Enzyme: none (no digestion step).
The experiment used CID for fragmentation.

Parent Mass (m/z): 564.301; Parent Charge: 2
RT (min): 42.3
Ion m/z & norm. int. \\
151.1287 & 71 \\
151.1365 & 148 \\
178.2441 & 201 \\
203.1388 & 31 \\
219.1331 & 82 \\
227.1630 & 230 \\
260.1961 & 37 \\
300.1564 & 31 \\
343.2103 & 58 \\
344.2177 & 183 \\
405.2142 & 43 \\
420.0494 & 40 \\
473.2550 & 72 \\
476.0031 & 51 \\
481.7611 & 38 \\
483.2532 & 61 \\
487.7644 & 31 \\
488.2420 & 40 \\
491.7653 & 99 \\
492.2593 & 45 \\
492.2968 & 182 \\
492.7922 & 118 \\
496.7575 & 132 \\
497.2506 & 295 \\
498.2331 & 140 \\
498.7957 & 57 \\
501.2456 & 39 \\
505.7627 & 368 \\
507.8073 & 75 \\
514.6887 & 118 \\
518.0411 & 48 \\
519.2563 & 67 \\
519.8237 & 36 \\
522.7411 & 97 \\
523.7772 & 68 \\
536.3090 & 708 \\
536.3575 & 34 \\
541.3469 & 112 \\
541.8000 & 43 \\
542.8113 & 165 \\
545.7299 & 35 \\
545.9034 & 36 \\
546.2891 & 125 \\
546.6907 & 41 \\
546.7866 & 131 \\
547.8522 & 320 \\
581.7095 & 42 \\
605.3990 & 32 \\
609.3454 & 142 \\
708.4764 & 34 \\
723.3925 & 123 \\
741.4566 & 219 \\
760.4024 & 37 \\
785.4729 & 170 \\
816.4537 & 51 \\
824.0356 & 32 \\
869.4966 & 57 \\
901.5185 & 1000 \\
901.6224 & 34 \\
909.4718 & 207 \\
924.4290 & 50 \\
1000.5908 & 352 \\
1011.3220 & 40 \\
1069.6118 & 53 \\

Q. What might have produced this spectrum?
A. NPRQINWTV - almost certain, 99%

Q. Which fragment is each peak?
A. b8++ at 505.7627 | b8-NH3++ at 497.2506 | b7 at 909.4718 | b5 at 609.3454 | b8-H2O++ at 496.7575 | b6 at 723.3925 | y2 at 219.1331 | y4 at 519.2563 | y3 at 405.2142 | y4-H2O at 501.2456 | y6 at 760.4024

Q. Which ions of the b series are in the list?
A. b5, b6, b7 and b8.

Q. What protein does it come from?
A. Large ribosomal subunit protein eL24 (RPL24, P83731), residues 45 to 53.